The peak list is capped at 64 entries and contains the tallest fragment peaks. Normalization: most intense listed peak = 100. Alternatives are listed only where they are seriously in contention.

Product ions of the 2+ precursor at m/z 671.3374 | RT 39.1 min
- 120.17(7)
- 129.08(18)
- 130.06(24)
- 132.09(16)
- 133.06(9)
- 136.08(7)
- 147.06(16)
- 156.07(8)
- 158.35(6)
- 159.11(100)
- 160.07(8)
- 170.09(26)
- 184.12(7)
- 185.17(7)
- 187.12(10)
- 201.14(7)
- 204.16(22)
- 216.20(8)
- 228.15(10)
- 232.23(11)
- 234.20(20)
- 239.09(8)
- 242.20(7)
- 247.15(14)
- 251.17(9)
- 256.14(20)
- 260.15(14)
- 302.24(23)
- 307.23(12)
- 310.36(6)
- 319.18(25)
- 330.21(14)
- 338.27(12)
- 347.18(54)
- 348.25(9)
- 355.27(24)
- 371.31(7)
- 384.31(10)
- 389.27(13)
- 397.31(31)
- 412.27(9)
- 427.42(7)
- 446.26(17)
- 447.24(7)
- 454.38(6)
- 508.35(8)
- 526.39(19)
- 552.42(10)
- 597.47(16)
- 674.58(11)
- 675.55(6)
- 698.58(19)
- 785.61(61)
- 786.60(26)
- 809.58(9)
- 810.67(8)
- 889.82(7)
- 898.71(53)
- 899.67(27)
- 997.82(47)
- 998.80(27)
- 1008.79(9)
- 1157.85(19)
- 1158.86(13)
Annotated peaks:
y1 +K 147.06
y2 +C(cam) 307.23
y3 +F 454.38
b2 +SA 159.11
b4 +RP 412.27
y1-H2O 129.08
y1-NH3 130.06
a4 384.31
imm. F 120.17
Putative peptide: SARPFDLTFC(cam)K, probability 90%
Modifications: carbamidomethylation on C10; Molecular formula: C60H92N16O17S; Calculated mass: 1340.6547 Da; Observed mass: 1340.660 Da; Stretches of unproven order: S1-A2, R3-P4, F5-T8

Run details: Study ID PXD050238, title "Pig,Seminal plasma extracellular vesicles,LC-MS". Sampled organism(s): Sus scrofa domesticus. Sample conditions: strain: Yorkshire; material: seminal plasma extracellular vesicles; extract: ultracentrifugation-isolated vesicles, urea lysis, FASP trypsin digest. The digestion used trypsin. Acquisition details: instrument Orbitrap Fusion, fragmentation HCD. The fragment scans are low resolution (about ±0.5 m/z).